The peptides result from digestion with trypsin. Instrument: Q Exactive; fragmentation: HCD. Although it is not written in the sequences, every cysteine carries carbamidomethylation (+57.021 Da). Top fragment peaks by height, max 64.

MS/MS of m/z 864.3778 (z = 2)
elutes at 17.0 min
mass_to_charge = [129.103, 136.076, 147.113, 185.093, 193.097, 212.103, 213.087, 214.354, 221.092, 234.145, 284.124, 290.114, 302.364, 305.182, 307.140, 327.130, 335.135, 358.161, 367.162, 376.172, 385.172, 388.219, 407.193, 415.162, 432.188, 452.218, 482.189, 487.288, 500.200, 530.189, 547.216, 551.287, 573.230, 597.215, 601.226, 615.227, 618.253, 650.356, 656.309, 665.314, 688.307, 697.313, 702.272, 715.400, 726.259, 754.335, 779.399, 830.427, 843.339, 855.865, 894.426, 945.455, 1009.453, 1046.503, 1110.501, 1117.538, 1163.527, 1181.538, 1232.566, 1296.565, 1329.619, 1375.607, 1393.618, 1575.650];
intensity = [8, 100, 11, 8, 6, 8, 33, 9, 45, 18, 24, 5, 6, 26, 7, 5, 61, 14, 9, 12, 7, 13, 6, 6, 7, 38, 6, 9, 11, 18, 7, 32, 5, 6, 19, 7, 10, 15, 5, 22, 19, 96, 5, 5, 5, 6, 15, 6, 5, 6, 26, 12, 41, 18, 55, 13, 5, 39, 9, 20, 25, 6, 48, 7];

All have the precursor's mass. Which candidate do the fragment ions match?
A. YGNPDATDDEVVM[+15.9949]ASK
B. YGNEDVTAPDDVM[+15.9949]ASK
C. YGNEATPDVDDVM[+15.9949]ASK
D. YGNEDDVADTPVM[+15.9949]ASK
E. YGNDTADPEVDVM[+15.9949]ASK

Candidate A. Matched b and y ions: 20 for A, 10 for B, 10 for C, 10 for D and 11 for E.

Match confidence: confident, 99%
Peak identities: 129.103 = y1-H2O, 136.076 = Y immonium, 147.113 = y1, 185.093 = internal-PD-CO, 193.097 = a2, 212.103 = internal-NP, 213.087 = internal-PD, 221.092 = b2, 234.145 = y2, 284.124 = internal-PDA, 305.182 = y3, 307.140 = a3, 327.130 = internal-NPD, 335.135 = b3, 385.172 = internal-PDAT, 388.219 = y4-CH4SO, 415.162 = b4-NH3, 432.188 = b4, 452.218 = y4, 487.288 = y5-CH4SO, 500.200 = internal-PDATD, 530.189 = b5-NH3, 547.216 = b5, 551.287 = y5, 601.226 = b6-NH3, 615.227 = internal-PDATDD, 618.253 = b6, 650.356 = y6, 665.314 = y13-CH4SO++, 688.307 = y13-H2O++, 697.313 = y13++, 702.272 = b7-NH3, 715.400 = y7-CH4SO, 754.335 = y14++, 779.399 = y7, 830.427 = y8-CH4SO, 855.865 = precursor-NH3++, 894.426 = y8, 945.455 = y9-CH4SO, 1009.453 = y9, 1046.503 = y10-CH4SO, 1110.501 = y10, 1117.538 = y11-CH4SO, 1163.527 = y11-H2O, 1181.538 = y11, 1232.566 = y12-CH4SO, 1296.565 = y12, 1329.619 = y13-CH4SO, 1375.607 = y13-H2O, 1393.618 = y13